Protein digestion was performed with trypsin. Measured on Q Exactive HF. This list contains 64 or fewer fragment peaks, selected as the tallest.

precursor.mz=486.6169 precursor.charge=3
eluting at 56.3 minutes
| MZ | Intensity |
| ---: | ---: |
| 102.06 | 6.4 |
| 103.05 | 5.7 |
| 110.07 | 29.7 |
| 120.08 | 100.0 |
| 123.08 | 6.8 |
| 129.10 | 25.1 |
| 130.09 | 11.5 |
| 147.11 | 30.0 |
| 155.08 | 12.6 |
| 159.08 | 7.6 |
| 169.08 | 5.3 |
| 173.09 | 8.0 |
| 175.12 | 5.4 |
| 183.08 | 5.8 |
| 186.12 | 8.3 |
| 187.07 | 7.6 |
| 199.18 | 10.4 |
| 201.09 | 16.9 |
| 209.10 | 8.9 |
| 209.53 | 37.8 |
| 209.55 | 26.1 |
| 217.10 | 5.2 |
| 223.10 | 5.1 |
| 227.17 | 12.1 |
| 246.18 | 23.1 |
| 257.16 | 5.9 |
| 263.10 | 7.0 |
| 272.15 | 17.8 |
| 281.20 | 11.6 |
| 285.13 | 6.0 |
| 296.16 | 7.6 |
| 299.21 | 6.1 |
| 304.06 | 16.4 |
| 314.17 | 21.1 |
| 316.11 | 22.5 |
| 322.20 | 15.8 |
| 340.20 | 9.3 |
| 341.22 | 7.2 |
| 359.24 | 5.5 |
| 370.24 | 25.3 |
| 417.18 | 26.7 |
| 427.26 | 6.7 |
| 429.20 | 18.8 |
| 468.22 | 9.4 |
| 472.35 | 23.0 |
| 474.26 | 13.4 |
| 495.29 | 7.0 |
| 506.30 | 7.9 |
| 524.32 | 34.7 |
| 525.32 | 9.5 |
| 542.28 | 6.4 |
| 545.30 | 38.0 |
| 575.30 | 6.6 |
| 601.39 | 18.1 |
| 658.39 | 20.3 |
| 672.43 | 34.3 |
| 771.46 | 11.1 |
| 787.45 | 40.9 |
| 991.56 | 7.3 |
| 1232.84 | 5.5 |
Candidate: GKLAPGFDAELIVK (99%)
Modifications: none
Elemental formula: C68H112N16O19
Calculated mass: 1456.8290 Da
Intensity explained: 62%
Bond coverage: 10 of 13
Observed mass: 1456.829 Da
Residues whose order the peaks leave open: G1-K2, P5-G6
Peak assignments:
147.11 y1
246.18 y2
472.35 y4
601.39 y5
672.43 y6
787.45 y7
186.12 b2
299.21 b3
370.24 b4
524.32 b6
129.10 y1-H2O
130.09 y1-NH3
281.20 b3-H2O
155.08 internal-PG
159.08 internal-DA-CO
173.09 internal-AE-CO
183.08 internal-AE-H2O
187.07 internal-DA
199.18 internal-LI-CO
201.09 internal-AE
227.17 internal-LI
263.10 internal-FD
296.16 internal-AEL-H2O
314.17 internal-AEL
316.11 internal-DAE
417.18 internal-PGFD
427.26 internal-AELI
429.20 internal-DAEL
102.06 immonium E
120.08 immonium F